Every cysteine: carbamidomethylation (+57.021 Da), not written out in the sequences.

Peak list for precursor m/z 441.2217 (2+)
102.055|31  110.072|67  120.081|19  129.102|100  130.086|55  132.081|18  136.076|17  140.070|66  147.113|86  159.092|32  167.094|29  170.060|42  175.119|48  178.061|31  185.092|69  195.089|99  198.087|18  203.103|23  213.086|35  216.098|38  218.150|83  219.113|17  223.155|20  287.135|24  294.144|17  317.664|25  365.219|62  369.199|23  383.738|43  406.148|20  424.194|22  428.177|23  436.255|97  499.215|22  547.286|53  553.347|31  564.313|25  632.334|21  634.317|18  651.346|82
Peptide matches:
1) ETSQAFAK, 0.99
PTMs: none
Monoisotopic mass: 880.4290 Da
Mass error: -0.2 ppm
Protein match: Acyl-CoA:lysophosphatidylglycerol acyltransferase 1 (Lpgat1, Q91YX5)
Position in protein: 193-200
Species: Mus musculus
Observed mass: 880.429 Da
Matched peaks:
129.102: y1-H2O
436.255: y4
147.113: y1
218.150: y2
651.346: y6
365.219: y3
130.086: y1-NH3
547.286: y5-NH3
216.098: SQ internal
213.086: b2-H2O
102.055: a1
317.664: y6-NH3++
564.313: y5
287.135: SQA internal
428.177: b4-H2O
203.103: a2
499.215: b5-H2O
120.081: immonium F
198.087: SQ-H2O internal
634.317: y6-NH3
219.113: AF internal

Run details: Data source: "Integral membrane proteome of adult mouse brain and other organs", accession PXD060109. Biological source: Mus musculus. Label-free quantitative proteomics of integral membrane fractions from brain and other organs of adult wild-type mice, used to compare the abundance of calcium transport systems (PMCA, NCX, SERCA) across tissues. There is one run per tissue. Digested with trypsin.